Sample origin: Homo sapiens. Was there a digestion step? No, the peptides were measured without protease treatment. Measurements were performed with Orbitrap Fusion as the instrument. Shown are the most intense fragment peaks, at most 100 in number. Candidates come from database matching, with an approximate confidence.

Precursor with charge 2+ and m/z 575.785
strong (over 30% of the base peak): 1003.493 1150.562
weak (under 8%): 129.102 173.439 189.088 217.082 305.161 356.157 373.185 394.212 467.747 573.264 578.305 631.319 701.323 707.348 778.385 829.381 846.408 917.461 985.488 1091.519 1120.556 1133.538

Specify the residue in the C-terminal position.
Phenylalanine, i.e. F.

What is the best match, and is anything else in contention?
1. SERAEQQRF (prob. 99%)

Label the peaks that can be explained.
189.088: a2
217.082: b2
305.161: y2-NH3
356.157: b3-NH3
373.185: b3
467.747: y7 2+
573.264: b5
578.305: y4
701.323: b6
707.348: y5
778.385: y6
829.381: b7
917.461: y7-NH3
985.488: b8
1150.562: parent

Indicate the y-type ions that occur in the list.
y4, y5, y6 and y7.

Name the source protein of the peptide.
Troponin T, slow skeletal muscle (TNNT1, P13805), residues 108 to 116.